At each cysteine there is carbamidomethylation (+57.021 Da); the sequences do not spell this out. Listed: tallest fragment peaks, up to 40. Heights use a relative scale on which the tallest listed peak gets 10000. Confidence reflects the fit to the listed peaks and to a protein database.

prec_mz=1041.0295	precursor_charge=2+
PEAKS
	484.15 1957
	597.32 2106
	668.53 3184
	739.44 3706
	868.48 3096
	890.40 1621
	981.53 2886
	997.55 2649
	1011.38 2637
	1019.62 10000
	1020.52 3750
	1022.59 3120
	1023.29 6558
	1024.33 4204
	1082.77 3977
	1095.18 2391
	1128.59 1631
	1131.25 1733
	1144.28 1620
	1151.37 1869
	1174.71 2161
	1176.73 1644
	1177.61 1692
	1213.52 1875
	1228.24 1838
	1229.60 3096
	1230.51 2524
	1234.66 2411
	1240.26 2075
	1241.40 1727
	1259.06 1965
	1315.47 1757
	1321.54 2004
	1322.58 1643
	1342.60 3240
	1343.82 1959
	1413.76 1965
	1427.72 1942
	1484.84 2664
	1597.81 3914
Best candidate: GYFEELITM[Oxidation]LEAALGLER[Label:13C(6)15N(4)] (0.99)
Mods: oxidation on M9 and a heavy SILAC label on R18; Molecular formula: C87[13C]6H147N17[15N]4O30S; Precursor error: +0.9 ppm; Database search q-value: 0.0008; From protein: Clathrin heavy chain 1 (CLTC, Q00610); Location: 1294-1311; Observed mass: 2080.044 Da; Order taken from the database: G1-I7, G15-R18
Marked peaks: 484.15 -> y4; 597.32 -> y5; 668.53 -> y6; 739.44 -> y7; 868.48 -> y8; 981.53 -> y9; 1128.59 -> y10; 1229.60 -> y11; 1213.52 -> b10; 1413.76 -> b12; 1484.84 -> b13; 1597.81 -> b14; 1342.60 -> b11 or y12; 1230.51 -> y11 isotope

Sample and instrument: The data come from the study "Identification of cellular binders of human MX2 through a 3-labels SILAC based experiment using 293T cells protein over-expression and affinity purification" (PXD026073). Sample: Homo sapiens. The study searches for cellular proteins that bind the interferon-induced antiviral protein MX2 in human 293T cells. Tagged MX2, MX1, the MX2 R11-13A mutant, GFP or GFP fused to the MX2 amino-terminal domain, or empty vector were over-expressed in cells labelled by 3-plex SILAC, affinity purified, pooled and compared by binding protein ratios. The sample: strain: 293T; material: cell lysate; extract: streptavidin affinity purification. Proteins were proteolysed with trypsin. Measurements were performed with LTQ Orbitrap Velos as the instrument. Fragment tolerance: 0.5 m/z.